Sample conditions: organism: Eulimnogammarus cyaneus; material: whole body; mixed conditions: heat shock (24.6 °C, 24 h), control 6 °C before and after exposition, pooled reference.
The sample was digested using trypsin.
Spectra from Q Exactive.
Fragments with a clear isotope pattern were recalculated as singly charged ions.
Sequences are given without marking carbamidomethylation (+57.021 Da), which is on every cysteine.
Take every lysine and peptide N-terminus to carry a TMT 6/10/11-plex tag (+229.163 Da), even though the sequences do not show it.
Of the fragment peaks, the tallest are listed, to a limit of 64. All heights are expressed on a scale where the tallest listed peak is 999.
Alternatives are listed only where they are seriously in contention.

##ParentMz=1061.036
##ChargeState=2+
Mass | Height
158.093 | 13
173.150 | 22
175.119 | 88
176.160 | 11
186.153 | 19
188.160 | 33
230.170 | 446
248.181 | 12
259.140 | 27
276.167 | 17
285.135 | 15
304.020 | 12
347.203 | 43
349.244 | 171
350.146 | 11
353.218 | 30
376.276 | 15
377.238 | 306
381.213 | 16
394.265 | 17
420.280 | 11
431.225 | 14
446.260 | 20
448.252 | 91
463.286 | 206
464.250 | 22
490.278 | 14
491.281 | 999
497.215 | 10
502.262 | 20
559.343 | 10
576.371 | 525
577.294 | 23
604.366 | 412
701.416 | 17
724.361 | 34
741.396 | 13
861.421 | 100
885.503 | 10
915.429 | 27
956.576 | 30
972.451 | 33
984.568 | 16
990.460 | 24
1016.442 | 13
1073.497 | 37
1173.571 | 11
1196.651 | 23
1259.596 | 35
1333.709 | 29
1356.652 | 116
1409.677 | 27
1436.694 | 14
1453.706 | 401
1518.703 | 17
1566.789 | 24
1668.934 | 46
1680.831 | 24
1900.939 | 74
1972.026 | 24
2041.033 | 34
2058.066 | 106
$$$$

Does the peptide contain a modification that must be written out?
Yes, this peptide has oxidation on M8.

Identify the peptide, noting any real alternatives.
FNLPPSVM(+15.99)EHFETATR, very strong

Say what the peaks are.
175.12 y1 +R | 276.17 y2 +T | 347.20 y3 +A | 448.25 y4 +T | 577.29 y5 +E | 724.36 y6 +F | 861.42 y7 +H | 990.46 y8 +E | 377.24 b1 +F | 491.28 b2 +N | 604.37 b3 +L | 701.42 b4 +P | 885.50 b6 +PS | 984.57 b7 +V | 158.09 y1-NH3 | 259.14 y2-NH3 | 431.23 y4-NH3 | 972.45 y8-H2O | 1073.50 y9-CH4SO | 1259.60 y11-CH4SO | 1356.65 y12-CH4SO | 1453.71 y13-CH4SO | 1566.79 y14-CH4SO | 1680.83 y15-CH4SO | 1196.65 b9-CH4SO | 1333.71 b10-CH4SO | 349.24 a1 | 463.29 a2 | 576.37 a3 | 956.58 a7 | 285.14 int HF | 381.21 int PPSV | 230.17 intact tag